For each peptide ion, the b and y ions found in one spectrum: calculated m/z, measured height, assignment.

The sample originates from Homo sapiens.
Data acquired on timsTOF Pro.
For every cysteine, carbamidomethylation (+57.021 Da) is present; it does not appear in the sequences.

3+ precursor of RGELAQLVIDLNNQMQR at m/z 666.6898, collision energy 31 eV
'328.1797': 19 "b6²⁺"
'434.2180': 40 "y3"
'452.2269': 43 "y7²⁺"
'456.2565': 56 "b4"
'490.7980': 66 "b9²⁺"
'527.2936': 75 "b5"
'562.2766': 93 "y4"
'655.3522': 57 "b6"
'661.8750': 57 "b12²⁺"
'676.3195': 83 "y5"
'736.3879': 75 "y12²⁺"
'768.4363': 100 "b7"
'790.3624': 55 "y6"
'867.5047': 43 "b8"
'903.4465': 35 "y7"
'980.5887': 39 "b9"
'1018.4734': 59 "y8"
'1095.6157': 37 "b10"
'1131.5575': 62 "y9"
'1208.6997': 15 "b11"
'1230.6260': 63 "y10"

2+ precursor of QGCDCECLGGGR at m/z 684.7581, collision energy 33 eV
'289.1619': 83 "y3"
'346.1180': 31 "b3"
'346.1833': 90 "y4"
'459.2674': 81 "y5"
'461.1449': 74 "b4"
'619.2980': 81 "y6"
'748.3406': 96 "y7"
'750.2181': 100 "b6"
'908.3713': 73 "y8"
'1023.3983': 52 "y9"
'1080.3544': 82 "b9"
'1183.4288': 35 "y10"
'1240.4503': 58 "y11"

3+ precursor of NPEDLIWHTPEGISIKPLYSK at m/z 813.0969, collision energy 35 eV
'212.1030': 100 "b2"
'341.1456': 93 "b3"
'397.2082': 60 "y3"
'456.1725': 74 "b4"
'468.2816': 72 "y8²⁺"
'569.2566': 44 "b5"
'607.3450': 45 "y5"
'666.3821': 72 "y12²⁺"
'682.3406': 76 "b6"
'716.9059': 74 "y13²⁺"
'735.4399': 74 "y6"
'785.4354': 71 "y14²⁺"
'848.5240': 66 "y7"
'868.4199': 57 "b7"
'878.4750': 59 "y15²⁺"
'935.5560': 62 "y8"
'1048.6401': 27 "y9"
'1049.0726': 19 "y18²⁺"
'1105.6616': 83 "y10"
'1331.7570': 16 "y12"
'1389.6433': 52 "b12"